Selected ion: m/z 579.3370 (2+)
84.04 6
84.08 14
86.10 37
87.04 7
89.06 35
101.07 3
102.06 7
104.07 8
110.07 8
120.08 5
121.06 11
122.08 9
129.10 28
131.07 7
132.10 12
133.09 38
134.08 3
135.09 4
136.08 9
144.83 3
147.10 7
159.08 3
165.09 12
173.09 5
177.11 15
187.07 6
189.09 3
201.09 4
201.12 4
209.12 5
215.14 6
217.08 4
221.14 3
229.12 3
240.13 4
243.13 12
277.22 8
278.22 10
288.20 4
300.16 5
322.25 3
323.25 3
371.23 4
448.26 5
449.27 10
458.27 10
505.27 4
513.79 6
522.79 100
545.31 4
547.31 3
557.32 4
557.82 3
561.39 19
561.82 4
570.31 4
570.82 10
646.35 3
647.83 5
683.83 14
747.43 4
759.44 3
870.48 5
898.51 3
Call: LERLTQERI [almost certain, 99%]
Modifications: none
Error: +2.6 ppm
Share of listed intensity explained: 40%
Backbone bonds with an ion: 7 of 8
Protein: von Hippel-Lindau disease tumor suppressor (VHL, P40337)
Protein positions: 198-206
Residues the ladder does not order: Q6-E7
Fragment ions:
y1 132.10
y2 288.20
y4 545.31
y5 646.35
y6 759.44
y7^2 458.27
y8^2 522.79
b2 243.13
b7 870.48
b8^2 513.79
y7-NH3 898.51
y7-H2O^2 449.27
b8-NH3^2 505.27
a2 215.14
precursor-NH3^2 570.82
Imm-E-H2O 84.04
Imm-L/I 86.10
Imm-Q 101.07
Imm-E 102.06

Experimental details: The sample is from Homo sapiens. Recorded for this sample: strain: HMy2.C1R transfected with HLA-B*40:02; material: B lymphoblastoid cells; extract: HLA class I-bound peptides (W6/32 immunoaffinity, acid elution). Data were acquired on peptides that had not been treated with a protease. Measured on Q Exactive (HCD).